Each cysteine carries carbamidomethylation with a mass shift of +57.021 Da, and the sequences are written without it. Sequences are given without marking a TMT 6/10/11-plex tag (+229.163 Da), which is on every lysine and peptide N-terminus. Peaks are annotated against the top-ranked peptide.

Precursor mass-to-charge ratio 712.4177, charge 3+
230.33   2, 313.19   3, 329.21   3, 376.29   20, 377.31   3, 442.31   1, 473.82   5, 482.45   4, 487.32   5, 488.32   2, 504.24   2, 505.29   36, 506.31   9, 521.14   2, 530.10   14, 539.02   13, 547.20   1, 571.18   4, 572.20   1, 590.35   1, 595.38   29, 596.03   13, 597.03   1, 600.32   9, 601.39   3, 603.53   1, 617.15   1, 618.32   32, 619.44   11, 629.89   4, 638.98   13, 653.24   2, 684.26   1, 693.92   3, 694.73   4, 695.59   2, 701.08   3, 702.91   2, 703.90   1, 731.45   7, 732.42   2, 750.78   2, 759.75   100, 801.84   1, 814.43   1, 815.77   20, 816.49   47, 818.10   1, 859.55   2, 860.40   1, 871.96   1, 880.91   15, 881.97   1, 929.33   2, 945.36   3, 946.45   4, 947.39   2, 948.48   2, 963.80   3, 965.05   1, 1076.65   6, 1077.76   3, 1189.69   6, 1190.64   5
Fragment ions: 376.29 y1, 505.29 y2, 731.45 y4, 946.45 y6, 482.45 b7 2+, 1076.65 b8, 539.02 b8 2+, 1189.69 b9, 595.38 b9 2+, 638.98 b10 2+, 702.91 b11 2+, 815.77 b13 2+, 880.91 b14 2+, 487.32 y2-H2O, 629.89 b10-H2O 2+, 693.92 b11-H2O 2+, 530.10 y7 2+ or b8-H2O 2+, 600.32 b4-H2O or y3-H2O, 618.32 b4 or y3, 759.75 y11 2+ or b12 2+, 506.31 y2 isotope, 732.42 y4 isotope, 947.39 y6 isotope, 1077.76 b8 isotope, 1190.64 b9 isotope
Ranked matches: {"FAVAEDTLISQLIQ(+0.98)K": "confident"}
Modified residues: deamidation on Q14
Formula: C92[13C]8H165N19[15N]2O29
Mass error: +1.0 ppm
Share of listed intensity explained: 72%
Protein's organism: Paratrimastix pyriformis
Stretches of unproven order: F1-T7

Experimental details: Organism: Paratrimastix pyriformis. Digestion was done with trypsin. Instrument: Orbitrap Fusion, CID. Expect fragment mass errors of up to 0.5 m/z.